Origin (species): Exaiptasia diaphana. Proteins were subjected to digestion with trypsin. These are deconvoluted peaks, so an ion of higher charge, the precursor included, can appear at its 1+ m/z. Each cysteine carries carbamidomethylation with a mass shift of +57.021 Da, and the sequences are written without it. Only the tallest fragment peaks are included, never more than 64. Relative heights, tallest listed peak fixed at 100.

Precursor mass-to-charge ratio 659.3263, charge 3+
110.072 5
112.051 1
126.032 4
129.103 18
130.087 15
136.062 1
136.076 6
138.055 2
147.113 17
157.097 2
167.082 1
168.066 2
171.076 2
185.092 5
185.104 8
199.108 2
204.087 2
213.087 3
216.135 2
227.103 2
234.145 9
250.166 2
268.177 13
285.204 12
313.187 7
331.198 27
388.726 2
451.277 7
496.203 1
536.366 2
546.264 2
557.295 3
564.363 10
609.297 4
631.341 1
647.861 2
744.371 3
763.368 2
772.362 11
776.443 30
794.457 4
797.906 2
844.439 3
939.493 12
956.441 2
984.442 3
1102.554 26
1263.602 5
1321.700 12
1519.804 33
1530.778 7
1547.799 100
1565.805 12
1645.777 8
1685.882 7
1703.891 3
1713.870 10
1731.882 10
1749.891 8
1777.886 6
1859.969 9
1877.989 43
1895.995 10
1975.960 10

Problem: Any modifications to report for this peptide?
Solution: Yes, the peptide has phosphorylation on S4.

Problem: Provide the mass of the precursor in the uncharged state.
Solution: In daltons, 1974.957, from (m/z − 1.00728) × 3.

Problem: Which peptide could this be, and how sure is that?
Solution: KRPS[+79.9663]LPDYPREPEPSK (confident)

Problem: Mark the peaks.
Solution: {"y1": 147.113, "y2": 234.145, "y3": 331.198, "y5": 557.295, "y8": 939.493, "y9": 1102.554, "y10++": 609.297, "b2": 285.204, "b13": 1645.777, "y1-H2O": 129.103, "y1-NH3": 130.087, "y2-H2O": 216.135, "y3-H2O": 313.187, "y3-H2O++": 157.097, "y15-H3PO4": 1749.891, "b2-NH3": 268.177, "b4-H3PO4": 451.277, "b5-H3PO4": 564.363, "b7-H3PO4": 776.443, "b7-H3PO4++": 388.726, "b11-H3PO4": 1321.700, "b13-H3PO4": 1547.799, "b15-H3PO4": 1731.882, "prec": 1975.960, "int. PS-H2O": 167.082, "int. PS": 185.092, "int. EP-CO": 199.108, "int. PD": 213.087, "int. EP": 227.103, "int. YPRE": 546.264, "immonium Y": 136.076}

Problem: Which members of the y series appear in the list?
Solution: y1, y2, y3, y5, y8, y9 and y10.